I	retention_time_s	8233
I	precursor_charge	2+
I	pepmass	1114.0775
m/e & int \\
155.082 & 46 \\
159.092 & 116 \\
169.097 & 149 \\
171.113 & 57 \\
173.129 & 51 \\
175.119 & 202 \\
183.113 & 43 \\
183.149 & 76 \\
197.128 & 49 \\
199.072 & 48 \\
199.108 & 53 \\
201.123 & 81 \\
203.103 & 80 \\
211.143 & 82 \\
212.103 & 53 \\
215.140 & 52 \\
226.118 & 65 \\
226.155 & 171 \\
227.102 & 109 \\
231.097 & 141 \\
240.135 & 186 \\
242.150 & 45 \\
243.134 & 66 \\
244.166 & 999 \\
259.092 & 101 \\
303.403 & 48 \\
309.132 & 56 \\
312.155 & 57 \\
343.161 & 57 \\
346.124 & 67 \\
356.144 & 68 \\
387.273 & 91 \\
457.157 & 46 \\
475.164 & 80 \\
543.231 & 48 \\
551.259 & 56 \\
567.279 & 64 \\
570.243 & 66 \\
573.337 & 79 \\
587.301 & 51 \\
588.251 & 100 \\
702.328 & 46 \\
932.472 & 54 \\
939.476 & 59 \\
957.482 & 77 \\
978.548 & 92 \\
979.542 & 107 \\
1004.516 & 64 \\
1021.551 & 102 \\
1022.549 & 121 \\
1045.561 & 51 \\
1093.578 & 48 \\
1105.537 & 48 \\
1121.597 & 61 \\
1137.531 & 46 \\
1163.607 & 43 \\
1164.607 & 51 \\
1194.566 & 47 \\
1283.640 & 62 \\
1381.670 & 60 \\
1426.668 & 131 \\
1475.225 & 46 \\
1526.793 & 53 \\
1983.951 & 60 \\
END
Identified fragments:
  244.166 y2
  587.301 y5
  702.328 y6
  1526.793 y13
  201.123 b2
  588.251 b5
  957.482 b8
  1983.951 b17
  226.155 y2-H2O
  1381.670 y12-NH3
  183.113 b2-H2O
  312.155 b3-H2O
  570.243 b5-H2O
  939.476 b8-H2O
  173.129 a2
  1105.537 prec-NH3²⁺
  343.161 internal-ENV
  346.124 internal-SEE
  475.164 internal-SEEE
Leading candidate: LSEEELKQLENVLDDLDPK (highly likely)
Theoretical neutral mass: 2226.1267 Da
Precursor error: +6.2 ppm
Share of listed intensity explained: 39%
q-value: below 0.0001
Source protein: Tropomodulin 2 (NANS, A0ABI7ZPZ1)
Protein's organism: Felis catus
Neutral mass: 2226.140 Da
Residues the ladder does not order: L1-S2, K7-Q8, L9-L13, D15-D17, P18-K19

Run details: The sample is from Felis catus. Sample details: material: brain tissue; health: healthy. Peptides were generated by digestion with trypsin. The spectra come from Q Exactive HF, and fragmentation was by HCD.